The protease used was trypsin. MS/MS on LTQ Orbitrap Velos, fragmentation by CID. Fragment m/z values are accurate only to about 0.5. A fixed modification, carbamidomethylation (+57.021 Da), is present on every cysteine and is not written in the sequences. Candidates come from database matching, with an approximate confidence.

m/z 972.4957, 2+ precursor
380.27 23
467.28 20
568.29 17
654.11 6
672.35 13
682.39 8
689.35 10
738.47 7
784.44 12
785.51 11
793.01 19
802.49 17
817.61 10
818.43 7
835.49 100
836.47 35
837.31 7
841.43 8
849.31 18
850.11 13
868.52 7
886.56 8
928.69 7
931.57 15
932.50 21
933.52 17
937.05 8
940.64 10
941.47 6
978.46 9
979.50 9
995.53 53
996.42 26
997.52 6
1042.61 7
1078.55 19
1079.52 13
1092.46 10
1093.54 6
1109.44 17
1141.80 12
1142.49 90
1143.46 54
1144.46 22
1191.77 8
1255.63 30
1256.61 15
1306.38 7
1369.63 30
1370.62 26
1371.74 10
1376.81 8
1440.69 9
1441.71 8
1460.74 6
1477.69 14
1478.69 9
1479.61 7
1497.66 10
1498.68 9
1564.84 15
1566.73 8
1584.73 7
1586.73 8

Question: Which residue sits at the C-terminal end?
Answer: Lysine, symbol K.

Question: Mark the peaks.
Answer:
ion	m/z
y4	380.27
y5	467.28
y6	568.29
y8	738.47
y9	835.49
y10	995.53
y11	1142.49
y12	1255.63
y13	1369.63
y14	1440.69
y15	1497.66
y16	1584.73
y16²⁺	793.01
b7	689.35
b8	802.49
b10	1109.44
b13	1376.81
b14	1477.69
b15	1564.84
y10-NH3	978.46
y16-H2O	1566.73
b7-NH3	672.35
b8-H2O	784.44
b9-H2O	931.57
b9-NH3	932.50
b10-NH3	1092.46
b14-NH3	1460.74
y9 isotope	836.47
y10 isotope	996.42
b10-NH3 isotope	1093.54
y11 isotope	1143.46
y12 isotope	1256.61
y13 isotope	1370.62
y14 isotope	1441.71
b14 isotope	1478.69
y15 isotope	1498.68

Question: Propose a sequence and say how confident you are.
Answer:
- FVLSGANIM[Oxidation]CPGLTSPGAK[Label:13C(6)15N(2)] 0.99